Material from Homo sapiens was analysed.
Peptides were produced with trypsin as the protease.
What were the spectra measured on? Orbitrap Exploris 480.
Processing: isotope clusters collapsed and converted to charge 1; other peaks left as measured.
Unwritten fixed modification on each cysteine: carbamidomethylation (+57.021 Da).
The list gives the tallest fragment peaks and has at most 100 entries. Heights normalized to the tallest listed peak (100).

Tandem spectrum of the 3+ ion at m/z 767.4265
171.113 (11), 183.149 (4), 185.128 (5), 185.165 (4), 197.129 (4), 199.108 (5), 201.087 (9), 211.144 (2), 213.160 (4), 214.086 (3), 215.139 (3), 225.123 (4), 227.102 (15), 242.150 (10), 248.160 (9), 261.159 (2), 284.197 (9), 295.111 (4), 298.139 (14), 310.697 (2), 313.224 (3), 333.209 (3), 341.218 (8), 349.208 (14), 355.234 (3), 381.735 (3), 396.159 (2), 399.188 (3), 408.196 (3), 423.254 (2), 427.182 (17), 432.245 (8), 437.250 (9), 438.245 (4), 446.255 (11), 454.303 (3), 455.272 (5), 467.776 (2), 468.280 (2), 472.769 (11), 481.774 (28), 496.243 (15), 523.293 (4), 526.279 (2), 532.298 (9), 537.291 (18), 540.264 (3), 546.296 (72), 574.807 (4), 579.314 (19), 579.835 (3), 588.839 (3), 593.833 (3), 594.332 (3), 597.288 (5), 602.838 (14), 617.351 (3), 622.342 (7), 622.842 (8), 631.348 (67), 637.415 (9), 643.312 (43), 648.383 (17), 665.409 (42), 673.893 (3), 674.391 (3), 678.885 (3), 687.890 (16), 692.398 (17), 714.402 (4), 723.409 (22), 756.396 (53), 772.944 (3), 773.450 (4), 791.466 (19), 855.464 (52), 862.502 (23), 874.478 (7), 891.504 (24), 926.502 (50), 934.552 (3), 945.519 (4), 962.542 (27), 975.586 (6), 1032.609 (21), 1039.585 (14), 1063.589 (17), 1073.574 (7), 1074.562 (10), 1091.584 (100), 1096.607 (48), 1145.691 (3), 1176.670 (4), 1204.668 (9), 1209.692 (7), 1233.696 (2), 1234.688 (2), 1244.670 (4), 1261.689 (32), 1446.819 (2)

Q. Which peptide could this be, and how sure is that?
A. QGLRPIPEAEIGLAVIFM(+15.99)TTK 0.98

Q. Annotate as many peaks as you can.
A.
- 1091.584: b10
- 546.296: b10^2+
- 631.348: b12^2+
- 756.396: y6
- 855.464: y7
- 926.502: y8
- 1096.607: y10
- 643.312: y5
- 665.409: b6
- 1261.689: b12
- 481.774: b9^2+
- 962.542: b9
- 891.504: b8
- 862.502: y8-64
- 723.409: b14^2+
- 1032.609: y10-64
- 791.466: y7-64
- 579.314: y5-64
- 537.291: b10-18^2+
- 692.398: y6-64
- 648.383: b6-17
- 427.182: int(PEAE)
- 1063.589: a10
- 687.890: b13^2+
- 496.243: y4
- 227.102: int(PE)
- 298.139: int(PEA)
- 602.838: b11^2+
- 349.208: y3
- 1039.585: y9
- 171.113: int(GL)
- 446.255: b8^2+
- 472.769: b9-18^2+
- 1074.562: b10-17
- 242.150: int(GLA)
- 637.415: a6
- 284.197: int(IGL)
- 437.250: b8-18^2+
- 201.087: int(EA)
- 1204.668: b11
- 248.160: y2
- 432.245: y4-64
- 341.218: int(GLAV)
- 622.842: b12-18^2+ iso1
- 1209.692: y11
- 1073.574: b10-18
- 622.342: b12-18^2+
- 874.478: b8-17
- 975.586: y9-64
- 455.272: b4
- 199.108: int(PE-28)
- 597.288: int(PEAEIG)
- 185.128: int(LA)
- 183.149: int(PI-28)
- 1244.670: b12-17
- 945.519: b9-17
- 438.245: b4-17
- 213.160: int(VI)
- 185.165: int(VI-28)
- 714.402: b14-18^2+
- 295.111: int(FM(+15.99))
- 1176.670: a11
- 773.450: b15^2+ iso1
- 408.196: int(IFM(+15.99))
- 934.552: a9
- 772.944: b15^2+
- 594.332: b11-18^2+ iso1
- 593.833: b11-18^2+
- 381.735: b7^2+
- 355.234: int(IGLA)
- 678.885: b13-18^2+
- 1145.691: y11-64
- 333.209: b6^2+
- 540.264: int(PEAEI)
- 211.144: int(PI)
- 1233.696: a12
- 396.159: int(FM(+15.99)T)
- 261.159: int(IF)

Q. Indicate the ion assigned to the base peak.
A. The ion b10 accounts for m/z 1091.584: the first 10 residues (QGLRPIPEAE), charge 1+.

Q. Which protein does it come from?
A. Nibrin (NBN, O60934), residues 300 to 320.

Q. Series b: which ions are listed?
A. b4, b6, b7, b8, b9, b10, b11, b12, b13, b14 and b15.

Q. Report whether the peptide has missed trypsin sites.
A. Count: 0.